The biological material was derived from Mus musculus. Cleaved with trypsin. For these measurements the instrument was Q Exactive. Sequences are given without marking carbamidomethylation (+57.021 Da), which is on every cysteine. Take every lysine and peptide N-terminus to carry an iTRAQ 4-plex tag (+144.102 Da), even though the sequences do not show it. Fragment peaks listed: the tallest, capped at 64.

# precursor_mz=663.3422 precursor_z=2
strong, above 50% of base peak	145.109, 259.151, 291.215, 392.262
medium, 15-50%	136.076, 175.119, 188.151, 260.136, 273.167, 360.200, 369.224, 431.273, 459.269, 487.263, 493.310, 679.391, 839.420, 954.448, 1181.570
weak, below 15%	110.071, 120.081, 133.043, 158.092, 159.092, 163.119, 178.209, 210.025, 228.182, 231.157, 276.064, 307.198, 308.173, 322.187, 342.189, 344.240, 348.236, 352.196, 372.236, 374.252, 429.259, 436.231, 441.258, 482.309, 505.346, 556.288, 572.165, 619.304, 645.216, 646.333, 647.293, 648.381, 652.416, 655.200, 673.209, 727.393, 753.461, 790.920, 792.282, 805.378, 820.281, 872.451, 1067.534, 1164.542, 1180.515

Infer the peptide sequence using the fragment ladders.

For the precursor at m/z 663.3422 in charge state 2+, the neutral mass is 1324.670 Da.

The y ions, taken from the C-terminus, build up from water plus a proton (19.018):
y1 291.215: +272.197 = K(+144.10)
y2 392.262: +101.047 = T
y3 493.310: +101.048 = T
y4 679.391: +186.081 = W
y5 839.420: +160.029 = C(+57.02)
y6 954.448: +115.028 = D
y7 1067.534: +113.086 = L/I
Difference between MH+ and the last y ion: 258.14 = N with the terminal +144.10

b ladder from the N-terminus, baseline proton = 1.007:
b1 259.151: +258.144 = N with the terminal +144.10
b2 372.236: +113.085 = L/I
b3 487.263: +115.027 = D
b4 647.293: +160.030 = C(+57.02)

NIDCWTTK matches; calculated mass 1324.669 Da. Caveat: nothing in these steps tells L from I.

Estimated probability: 0.99
Peak assignments: 133.043 is imm C(cam); 145.109 is tag ion; 159.092 is imm W; 231.157 is a1; 259.151 is b1; 276.064 is internal DC; 291.215 is y1; 344.240 is a2; 372.236 is b2; 374.252 is y2-H2O; 392.262 is y2; 459.269 is a3; 487.263 is b3; 493.310 is y3; 647.293 is b4; 679.391 is y4; 839.420 is y5; 954.448 is y6; 1067.534 is y7